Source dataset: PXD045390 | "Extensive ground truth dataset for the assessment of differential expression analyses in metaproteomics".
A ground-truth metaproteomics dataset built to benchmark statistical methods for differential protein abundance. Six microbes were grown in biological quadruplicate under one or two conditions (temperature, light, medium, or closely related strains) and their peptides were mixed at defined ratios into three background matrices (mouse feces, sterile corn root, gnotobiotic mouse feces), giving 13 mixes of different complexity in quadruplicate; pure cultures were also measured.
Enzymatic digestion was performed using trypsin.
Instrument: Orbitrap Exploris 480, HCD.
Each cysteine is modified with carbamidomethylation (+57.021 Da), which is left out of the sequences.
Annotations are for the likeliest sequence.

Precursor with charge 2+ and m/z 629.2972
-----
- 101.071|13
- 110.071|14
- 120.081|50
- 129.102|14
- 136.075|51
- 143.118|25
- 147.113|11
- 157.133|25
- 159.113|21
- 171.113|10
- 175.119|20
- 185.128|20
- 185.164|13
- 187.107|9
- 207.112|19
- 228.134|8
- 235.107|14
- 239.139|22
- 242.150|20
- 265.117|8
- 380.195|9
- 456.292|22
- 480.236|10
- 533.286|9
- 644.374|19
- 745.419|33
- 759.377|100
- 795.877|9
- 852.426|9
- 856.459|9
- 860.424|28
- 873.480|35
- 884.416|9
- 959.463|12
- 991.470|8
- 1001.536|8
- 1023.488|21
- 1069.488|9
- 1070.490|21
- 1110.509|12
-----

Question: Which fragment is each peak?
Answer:
* 120.081 = F immonium
* 136.075 = Y immonium
* 175.119 = y1
* 207.112 = a2
* 235.107 = b2
* 265.117 = int(YT)
* 380.195 = y6²⁺
* 533.286 = y4
* 759.377 = y6
* 860.424 = y7
* 1023.488 = y8
* 1110.509 = y9

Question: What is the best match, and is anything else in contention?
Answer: FSYTPETWAR [0.99]

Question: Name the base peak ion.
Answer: The signal at m/z 759.377 is annotated y6: the last 6 residues (PETWAR), charge 1+.

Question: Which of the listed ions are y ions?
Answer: y1, y4, y6, y7, y8 and y9.

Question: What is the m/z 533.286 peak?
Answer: The signal at m/z 533.286 is annotated y4: the last 4 residues (TWAR), charge 1+.